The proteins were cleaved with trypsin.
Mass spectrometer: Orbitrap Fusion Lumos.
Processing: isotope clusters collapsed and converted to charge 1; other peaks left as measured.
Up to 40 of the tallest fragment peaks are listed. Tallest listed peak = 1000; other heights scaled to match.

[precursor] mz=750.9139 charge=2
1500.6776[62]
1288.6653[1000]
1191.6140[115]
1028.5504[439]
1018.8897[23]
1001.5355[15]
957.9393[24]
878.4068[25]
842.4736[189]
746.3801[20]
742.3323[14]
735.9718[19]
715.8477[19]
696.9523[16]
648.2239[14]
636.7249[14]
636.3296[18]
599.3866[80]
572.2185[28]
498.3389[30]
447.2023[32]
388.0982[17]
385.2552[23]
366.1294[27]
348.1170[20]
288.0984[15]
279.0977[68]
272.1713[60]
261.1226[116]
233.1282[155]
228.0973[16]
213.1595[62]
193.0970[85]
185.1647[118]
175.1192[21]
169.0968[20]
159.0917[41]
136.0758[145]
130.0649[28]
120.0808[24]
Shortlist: no peptide assigned